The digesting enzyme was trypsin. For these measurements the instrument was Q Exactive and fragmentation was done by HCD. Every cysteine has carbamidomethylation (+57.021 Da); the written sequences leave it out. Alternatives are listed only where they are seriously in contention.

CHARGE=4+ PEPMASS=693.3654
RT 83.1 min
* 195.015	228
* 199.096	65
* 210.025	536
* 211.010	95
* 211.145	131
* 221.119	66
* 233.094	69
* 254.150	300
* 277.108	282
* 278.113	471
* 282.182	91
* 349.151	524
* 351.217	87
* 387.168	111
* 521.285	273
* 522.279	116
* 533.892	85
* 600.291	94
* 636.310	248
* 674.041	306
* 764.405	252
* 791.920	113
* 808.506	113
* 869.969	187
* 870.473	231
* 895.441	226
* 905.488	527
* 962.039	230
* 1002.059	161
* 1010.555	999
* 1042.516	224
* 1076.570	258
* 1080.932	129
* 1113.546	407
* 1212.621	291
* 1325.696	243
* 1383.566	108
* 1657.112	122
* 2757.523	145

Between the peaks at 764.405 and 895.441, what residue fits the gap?
The peaks are 131.036 apart, matching methionine (M) with residue mass 131.040.

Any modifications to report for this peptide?
No modification to report.

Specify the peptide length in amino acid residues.
A total of 25 residues.

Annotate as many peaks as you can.
521.285 = y4, 636.310 = y5 +D, 764.405 = y6 +K, 895.441 = y7 +M, 1042.516 = y8 +F, 1113.546 = y9 +A, 1212.621 = y10 +V, 1325.696 = y11 +L, 791.920 = y13 2+ +EK, 869.969 = y15 2+ +GV, 905.488 = y16 2+ +A, 962.039 = y17 2+ +L, 1010.555 = y18 2+ +P, 674.041 = y18 3+, 254.150 = b3-H2O, 211.145 = internal-PL, 278.113 = internal-YN, 282.182 = internal-PLA, 349.151 = internal-YNA, 870.473 = y15 2+ isotope

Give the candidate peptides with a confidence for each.
ASIYNAMPLAGVEKLVAFMKDFQAR [confident]

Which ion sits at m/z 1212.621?
Assignment for m/z 1212.621: y10, i.e. the last 10 residues (VAFMKDFQAR), charge 1+.

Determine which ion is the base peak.
The signal at m/z 1010.555 corresponds to y18 2+, namely the last 18 residues (PLAGVEKLVAFMKDFQAR), charge 2+.

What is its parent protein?
Phosphoserine aminotransferase 2, chloroplastic (PSAT2, Q9SHP0), residues 396 to 420 (not unique: other genes encoding it, 2).

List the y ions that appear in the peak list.
y4, y5, y6, y7, y8, y9, y10, y11, y13, y15, y16, y17 and y18.